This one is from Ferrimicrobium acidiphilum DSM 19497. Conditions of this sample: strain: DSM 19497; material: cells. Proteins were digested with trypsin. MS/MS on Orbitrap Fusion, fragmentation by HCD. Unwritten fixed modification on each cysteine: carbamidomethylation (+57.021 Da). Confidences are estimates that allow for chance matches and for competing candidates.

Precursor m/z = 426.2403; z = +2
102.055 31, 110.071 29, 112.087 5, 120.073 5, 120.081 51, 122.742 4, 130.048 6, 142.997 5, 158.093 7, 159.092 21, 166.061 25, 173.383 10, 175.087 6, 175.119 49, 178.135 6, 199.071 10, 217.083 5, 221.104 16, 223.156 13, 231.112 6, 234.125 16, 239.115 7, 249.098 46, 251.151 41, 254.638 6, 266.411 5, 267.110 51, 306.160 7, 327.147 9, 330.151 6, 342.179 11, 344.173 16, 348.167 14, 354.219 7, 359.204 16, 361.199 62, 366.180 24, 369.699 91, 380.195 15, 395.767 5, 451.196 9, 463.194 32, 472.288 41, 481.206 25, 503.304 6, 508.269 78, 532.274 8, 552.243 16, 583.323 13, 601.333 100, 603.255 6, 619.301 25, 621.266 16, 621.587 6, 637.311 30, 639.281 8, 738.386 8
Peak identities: y1 175.119, y3 359.204, y4 472.288, y5 601.333, y6 738.386, y6^2+ 369.699, b2 251.151, b3 380.195, y1-NH3 158.093, y3-NH3 342.179, y5-H2O 583.323, a2 223.156, imm. E 102.055, imm. H 110.071, imm. R-NH3 112.087
Ranked matches:
- LHEIPSR (98%)
Mods: none
Formula: C37H62N12O11
Calculated monoisotopic mass: 850.4661 Da
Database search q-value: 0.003
Protein match: 1,2-epoxyphenylacetyl-CoA isomerase (paaG2, A0A0D8FQ71)
Protein positions: 51-57
Organism: Ferrimicrobium acidiphilum
Measured neutral mass: 850.466 Da
Specificity: one end was not made by the enzyme